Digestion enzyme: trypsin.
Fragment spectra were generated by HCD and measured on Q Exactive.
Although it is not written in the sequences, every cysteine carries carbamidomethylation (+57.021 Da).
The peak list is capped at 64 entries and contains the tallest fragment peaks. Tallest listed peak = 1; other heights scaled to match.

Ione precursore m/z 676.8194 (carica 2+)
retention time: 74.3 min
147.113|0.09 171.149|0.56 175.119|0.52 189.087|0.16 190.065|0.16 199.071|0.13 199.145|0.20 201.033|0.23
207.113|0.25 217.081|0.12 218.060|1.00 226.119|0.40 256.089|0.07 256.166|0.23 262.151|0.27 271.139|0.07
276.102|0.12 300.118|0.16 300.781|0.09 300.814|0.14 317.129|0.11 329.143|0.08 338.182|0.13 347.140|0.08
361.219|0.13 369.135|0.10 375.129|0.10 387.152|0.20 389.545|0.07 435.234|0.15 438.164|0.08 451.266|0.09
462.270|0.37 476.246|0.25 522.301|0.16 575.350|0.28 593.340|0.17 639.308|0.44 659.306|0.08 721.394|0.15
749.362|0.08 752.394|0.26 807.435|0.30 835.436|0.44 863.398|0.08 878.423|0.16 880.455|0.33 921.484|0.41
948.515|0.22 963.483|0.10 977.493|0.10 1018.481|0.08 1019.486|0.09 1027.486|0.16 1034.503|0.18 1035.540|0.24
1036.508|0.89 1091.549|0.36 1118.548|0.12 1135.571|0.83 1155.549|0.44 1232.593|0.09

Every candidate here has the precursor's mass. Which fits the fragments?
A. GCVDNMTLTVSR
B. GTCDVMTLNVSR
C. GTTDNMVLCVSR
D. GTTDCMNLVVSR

Candidate A.

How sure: near certain, 99%
Annotation:
175.119 → y1+
262.151 → y2+
361.219 → y3+
462.270 → y4+
575.350 → y5+
807.435 → y7+
921.484 → y8+
1036.508 → y9+
1135.571 → y10+
218.060 → b2+
317.129 → b3+
1019.486 → y9-NH3+
1118.548 → y10-NH3+
639.308 → y11-H2O++
190.065 → a2+
329.143 → int VDN
347.140 → int NMT
Another precursor seems to contribute: DTTSLNQAALYR, 2+, precursor 676.84. Ions: b2+ 217.081, y2+ 338.182, y3+ 451.266, y4+ 522.301, y5+ 593.340, y6+ 721.394, y7+ 835.436